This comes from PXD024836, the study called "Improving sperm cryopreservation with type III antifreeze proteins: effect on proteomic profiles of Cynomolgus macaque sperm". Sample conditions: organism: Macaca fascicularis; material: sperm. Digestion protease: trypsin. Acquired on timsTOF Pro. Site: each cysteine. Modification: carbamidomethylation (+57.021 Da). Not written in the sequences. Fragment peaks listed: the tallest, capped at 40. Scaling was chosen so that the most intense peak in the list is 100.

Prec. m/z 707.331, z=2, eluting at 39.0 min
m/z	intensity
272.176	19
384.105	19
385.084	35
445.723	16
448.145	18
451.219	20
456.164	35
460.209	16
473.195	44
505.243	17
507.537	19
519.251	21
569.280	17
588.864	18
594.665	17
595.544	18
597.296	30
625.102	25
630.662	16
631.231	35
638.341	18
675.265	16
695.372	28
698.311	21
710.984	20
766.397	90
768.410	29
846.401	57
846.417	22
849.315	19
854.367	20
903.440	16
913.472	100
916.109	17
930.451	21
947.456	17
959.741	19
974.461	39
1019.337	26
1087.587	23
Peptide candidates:
  DGNDVFAVYNATK	0.65
Fragment ions:
272.176	19	?
384.105	19	?
385.084	35	?
445.723	16	?
448.145	18	?
451.219	20	?
456.164	35	?
460.209	16	?
473.195	44	?
505.243	17	?
507.537	19	?
519.251	21	?
569.280	17	?
588.864	18	?
594.665	17	?
595.544	18	?
597.296	30	?
625.102	25	?
630.662	16	?
631.231	35	b6-17
638.341	18	?
675.265	16	?
695.372	28	y6
698.311	21	?
710.984	20	?
766.397	90	y7
768.410	29	?
846.401	57	?
846.417	22	?
849.315	19	?
854.367	20	?
903.440	16	?
913.472	100	y8
916.109	17	?
930.451	21	?
947.456	17	?
959.741	19	?
974.461	39	?
1019.337	26	?
1087.587	23	?